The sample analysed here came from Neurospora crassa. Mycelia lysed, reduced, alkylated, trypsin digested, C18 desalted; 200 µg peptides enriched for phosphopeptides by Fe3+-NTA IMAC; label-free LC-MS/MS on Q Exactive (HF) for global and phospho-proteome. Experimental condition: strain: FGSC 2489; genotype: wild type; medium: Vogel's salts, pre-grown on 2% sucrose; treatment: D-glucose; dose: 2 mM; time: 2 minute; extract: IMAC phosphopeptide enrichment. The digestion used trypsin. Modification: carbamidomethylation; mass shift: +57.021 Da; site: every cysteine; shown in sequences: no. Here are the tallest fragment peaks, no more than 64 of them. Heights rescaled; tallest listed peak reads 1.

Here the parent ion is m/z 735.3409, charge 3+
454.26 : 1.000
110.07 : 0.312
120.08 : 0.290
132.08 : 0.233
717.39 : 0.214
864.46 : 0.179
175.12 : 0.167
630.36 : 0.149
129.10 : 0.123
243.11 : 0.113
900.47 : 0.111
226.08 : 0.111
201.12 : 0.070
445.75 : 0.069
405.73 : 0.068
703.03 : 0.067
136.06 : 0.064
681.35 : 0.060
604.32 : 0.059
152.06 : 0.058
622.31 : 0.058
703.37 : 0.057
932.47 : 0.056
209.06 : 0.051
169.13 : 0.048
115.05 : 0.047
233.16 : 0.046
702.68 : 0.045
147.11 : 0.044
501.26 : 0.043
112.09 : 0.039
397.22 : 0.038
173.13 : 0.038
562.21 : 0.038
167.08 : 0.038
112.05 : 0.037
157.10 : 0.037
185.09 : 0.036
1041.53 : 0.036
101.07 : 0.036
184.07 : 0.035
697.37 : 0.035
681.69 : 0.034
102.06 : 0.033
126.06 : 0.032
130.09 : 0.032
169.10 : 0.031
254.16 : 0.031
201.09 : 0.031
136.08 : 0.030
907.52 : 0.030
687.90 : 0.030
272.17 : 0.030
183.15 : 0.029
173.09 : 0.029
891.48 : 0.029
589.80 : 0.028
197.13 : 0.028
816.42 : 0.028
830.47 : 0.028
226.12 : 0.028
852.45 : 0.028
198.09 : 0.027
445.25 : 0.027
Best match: NQPPRPGS[Phospho]AM[Oxidation]AHFSPVGTTR, 0.90
Modifications: phosphorylation on S8 and oxidation on M10
Theoretical neutral mass: 2202.9994 Da
Error: +0.7 ppm
Cleavages seen: 6 of 19
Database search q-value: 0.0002
Protein: Protein stu-1 (stu-1, Q7S9L2)
Ion assignments: 110.07: immonium H, 120.08: immonium F, 717.39: y7, 864.46: y8, 175.12: y1, 630.36: y6, 243.11: b2, 226.08: b2-17, 932.47: y18-98^2+, 702.68: parent-98^3+, 501.26: y9^2+, 112.09: immonium R-17, 101.07: immonium Q